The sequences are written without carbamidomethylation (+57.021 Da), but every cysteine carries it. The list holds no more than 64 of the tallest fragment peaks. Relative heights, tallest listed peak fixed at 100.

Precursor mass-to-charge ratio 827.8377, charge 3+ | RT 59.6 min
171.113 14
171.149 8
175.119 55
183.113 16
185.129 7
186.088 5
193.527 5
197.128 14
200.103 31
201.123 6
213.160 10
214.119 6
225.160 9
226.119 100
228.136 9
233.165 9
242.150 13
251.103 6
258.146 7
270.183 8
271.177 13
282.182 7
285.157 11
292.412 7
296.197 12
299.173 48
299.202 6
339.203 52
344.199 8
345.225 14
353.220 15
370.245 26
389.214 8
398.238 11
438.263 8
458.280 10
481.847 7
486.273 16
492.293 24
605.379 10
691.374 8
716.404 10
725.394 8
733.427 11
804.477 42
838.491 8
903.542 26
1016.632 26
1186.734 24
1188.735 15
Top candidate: GALGVVPQLFITVGILVAQIFGLR (very high)
Monoisotopic mass: 2480.4883 Da | Mass error: +1.2 ppm | Bond coverage: 11 of 23 | Source protein: Solute carrier family 2, facilitated glucose transporter member 5 (SLC2A5, P22732) | Residues: 160-183 | Organism: Homo sapiens | Neutral mass: 2480.491 Da
Explained peaks: 175.119 (y(1)), 242.150 (b(3)), 258.146 (TVG internal), 270.183 (LGV internal), 271.177 (y(2)-NH3), 296.197 (VVP internal), 299.173 (b(4)), 339.203 (PQL internal), 345.225 (y(3)), 353.220 (GVVP internal), 370.245 (a(5)), 398.238 (b(5)), 486.273 (PQLF internal), 492.293 (y(4)), 605.379 (y(5)), 716.404 (y(6)-NH3), 804.477 (y(7)), 903.542 (y(8)), 1016.632 (y(9)), 1186.734 (y(11))

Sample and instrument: The material is from Homo sapiens. The sample: material: urinary exosomes. Digestion: trypsin. Fragmentation mode: HCD.